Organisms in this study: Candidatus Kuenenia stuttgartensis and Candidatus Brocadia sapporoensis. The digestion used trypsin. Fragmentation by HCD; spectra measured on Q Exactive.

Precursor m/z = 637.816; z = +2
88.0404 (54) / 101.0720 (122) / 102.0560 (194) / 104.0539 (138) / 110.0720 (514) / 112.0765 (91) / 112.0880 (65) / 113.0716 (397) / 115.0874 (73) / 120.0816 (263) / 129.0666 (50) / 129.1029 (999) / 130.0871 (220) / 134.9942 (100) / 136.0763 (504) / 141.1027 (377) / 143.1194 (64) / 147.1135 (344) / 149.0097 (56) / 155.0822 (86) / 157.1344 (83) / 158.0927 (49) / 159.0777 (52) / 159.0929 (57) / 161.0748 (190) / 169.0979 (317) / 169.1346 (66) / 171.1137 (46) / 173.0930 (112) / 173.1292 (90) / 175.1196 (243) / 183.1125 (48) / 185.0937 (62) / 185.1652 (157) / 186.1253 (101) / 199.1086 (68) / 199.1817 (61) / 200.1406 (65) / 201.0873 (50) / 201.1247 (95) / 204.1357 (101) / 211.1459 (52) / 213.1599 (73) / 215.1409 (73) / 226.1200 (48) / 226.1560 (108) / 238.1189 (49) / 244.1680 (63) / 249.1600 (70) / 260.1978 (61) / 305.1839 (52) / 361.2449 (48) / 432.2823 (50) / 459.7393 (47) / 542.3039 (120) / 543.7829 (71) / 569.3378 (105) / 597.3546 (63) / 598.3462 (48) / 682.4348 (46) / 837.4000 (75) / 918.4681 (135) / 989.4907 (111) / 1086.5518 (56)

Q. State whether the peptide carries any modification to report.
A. Nope.

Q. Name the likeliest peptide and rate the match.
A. GMPASFDHATLK
Chance of being right: 99%
Runners-up: -

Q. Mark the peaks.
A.
88.0404  Imm-D
104.0539  Imm-M
110.0720  Imm-H
120.0816  Imm-F
129.1029  y1-H2O
130.0871  y1-NH3
147.1135  y1
161.0748  a2
260.1978  y2
361.2449  y3
432.2823  y4
459.7393  y8++
543.7829  y10++
569.3378  y5
918.4681  y8
989.4907  y9
1086.5518  y10

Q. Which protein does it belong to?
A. Arginine biosynthesis bifunctional protein ArgJ (argJ, Q1PZS8, Kuenenia stuttgartiensis), residues 359 to 370.

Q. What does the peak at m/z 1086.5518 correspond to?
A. The annotation at m/z 1086.5518 is y10, which stands for the last 10 residues (PASFDHATLK), charge 1+.